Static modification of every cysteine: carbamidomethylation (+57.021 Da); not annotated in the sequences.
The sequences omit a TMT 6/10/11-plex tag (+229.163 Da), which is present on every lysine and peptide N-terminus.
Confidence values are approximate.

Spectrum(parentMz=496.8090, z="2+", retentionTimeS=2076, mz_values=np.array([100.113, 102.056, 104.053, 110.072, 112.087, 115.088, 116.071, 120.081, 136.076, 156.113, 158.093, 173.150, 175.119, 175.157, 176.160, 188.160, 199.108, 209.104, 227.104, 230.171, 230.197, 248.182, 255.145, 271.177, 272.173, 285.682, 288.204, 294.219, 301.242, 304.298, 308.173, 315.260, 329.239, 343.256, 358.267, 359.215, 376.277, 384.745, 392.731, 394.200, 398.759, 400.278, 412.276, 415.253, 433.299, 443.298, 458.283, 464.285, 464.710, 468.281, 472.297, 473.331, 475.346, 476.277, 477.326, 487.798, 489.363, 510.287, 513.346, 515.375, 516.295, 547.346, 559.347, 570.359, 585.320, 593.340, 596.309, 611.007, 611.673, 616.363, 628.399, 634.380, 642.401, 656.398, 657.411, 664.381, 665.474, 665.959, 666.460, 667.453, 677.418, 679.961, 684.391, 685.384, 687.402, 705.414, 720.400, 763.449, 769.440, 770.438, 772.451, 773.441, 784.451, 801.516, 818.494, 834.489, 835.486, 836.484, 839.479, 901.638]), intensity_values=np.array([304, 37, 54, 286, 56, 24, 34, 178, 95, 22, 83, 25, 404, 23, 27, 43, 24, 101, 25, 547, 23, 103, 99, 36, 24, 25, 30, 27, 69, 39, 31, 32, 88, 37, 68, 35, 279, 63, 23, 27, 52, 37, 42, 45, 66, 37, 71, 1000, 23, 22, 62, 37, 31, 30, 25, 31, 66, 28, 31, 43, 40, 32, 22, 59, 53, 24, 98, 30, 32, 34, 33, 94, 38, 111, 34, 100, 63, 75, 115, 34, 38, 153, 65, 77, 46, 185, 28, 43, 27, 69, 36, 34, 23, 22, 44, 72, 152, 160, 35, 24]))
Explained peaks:
112.087	Imm-R-NH3
120.081	Imm-F
158.093	y1-NH3+
175.119	y1+
230.171	cleaved tag
271.177	y2-NH3+
288.204	y2+
301.242	a1+
329.239	b1+
400.278	b2+
487.798	p-H2O++
547.346	b3+
593.340	y5+
616.363	b4-H2O+
634.380	b4+
664.381	y6+
677.418	a5+
687.402	b5-H2O+
705.414	b5+
818.494	b6+
Possible identities:
  VAFSALR (prob. 45%)
  VAFSAIR (prob. 45%)
Neutral mass: 991.603 Da

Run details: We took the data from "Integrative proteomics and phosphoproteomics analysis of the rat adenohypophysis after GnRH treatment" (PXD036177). The sample derives from Rattus norvegicus. Conditions of this sample: material: adenohypophysis; multiplexed conditions: negative control and GnRH (gonadorelin) treated. For digestion, trypsin was used. Fragmentation was carried out by HCD, with Q Exactive HF as the instrument.